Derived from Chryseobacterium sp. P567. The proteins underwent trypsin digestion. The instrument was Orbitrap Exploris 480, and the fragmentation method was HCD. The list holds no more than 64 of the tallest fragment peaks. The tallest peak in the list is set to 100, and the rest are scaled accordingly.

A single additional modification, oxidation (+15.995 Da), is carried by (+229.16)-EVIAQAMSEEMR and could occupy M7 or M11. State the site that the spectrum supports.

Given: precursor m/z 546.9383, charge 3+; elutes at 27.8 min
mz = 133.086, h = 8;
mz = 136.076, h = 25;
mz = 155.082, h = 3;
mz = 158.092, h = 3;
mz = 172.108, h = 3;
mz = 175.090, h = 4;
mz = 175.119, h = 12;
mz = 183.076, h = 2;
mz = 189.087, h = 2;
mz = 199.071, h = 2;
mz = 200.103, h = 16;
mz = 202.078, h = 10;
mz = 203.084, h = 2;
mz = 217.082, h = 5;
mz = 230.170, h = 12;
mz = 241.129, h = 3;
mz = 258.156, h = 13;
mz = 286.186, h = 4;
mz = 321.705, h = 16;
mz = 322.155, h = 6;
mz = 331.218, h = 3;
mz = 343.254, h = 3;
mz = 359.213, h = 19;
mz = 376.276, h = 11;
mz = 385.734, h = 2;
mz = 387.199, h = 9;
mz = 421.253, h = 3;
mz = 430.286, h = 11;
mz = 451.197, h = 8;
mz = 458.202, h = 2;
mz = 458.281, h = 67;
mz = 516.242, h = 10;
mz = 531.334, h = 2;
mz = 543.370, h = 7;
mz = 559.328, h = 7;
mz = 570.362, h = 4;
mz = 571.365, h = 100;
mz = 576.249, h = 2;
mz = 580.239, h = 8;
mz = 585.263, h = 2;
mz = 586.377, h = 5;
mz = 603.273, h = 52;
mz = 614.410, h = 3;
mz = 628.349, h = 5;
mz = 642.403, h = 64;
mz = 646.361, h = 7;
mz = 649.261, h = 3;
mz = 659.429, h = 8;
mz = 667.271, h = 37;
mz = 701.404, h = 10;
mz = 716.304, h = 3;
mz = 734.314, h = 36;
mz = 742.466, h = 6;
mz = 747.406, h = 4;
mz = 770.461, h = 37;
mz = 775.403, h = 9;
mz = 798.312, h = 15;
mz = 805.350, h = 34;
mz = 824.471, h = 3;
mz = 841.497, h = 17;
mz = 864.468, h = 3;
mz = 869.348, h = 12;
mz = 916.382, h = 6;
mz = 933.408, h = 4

The modified site is M11, giving (+229.16)-EVIAQAMSEEM(+15.99)R. Checked against y_3 at 451.197, y_4 at 580.239 and y_5 at 667.271: M11 fits, no fit for M7.

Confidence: 0.99
Ion assignments:
158.092	y_1-NH3
172.108	int(AQ-CO)
175.090	int(AM-CO)
175.119	y_1
189.087	int(SE-CO)
199.071	int(SE-H2O)
200.103	int(AQ)
203.084	int(AM)
217.082	int(SE)
230.170	tag ion
258.156	y_2-CH4SO
322.155	y_2
331.218	a_1
359.213	b_1
387.199	y_3-CH4SO
430.286	a_2
451.197	y_3
458.281	b_2
516.242	y_4-CH4SO
543.370	a_3
571.365	b_3
580.239	y_4
603.273	y_5-CH4SO
614.410	a_4
642.403	b_4
649.261	y_5-H2O
667.271	y_5
734.314	y_6-CH4SO
742.466	a_5
770.461	b_5
798.312	y_6
805.350	y_7-CH4SO
824.471	b_6-NH3
841.497	b_6
869.348	y_7
933.408	y_8-CH4SO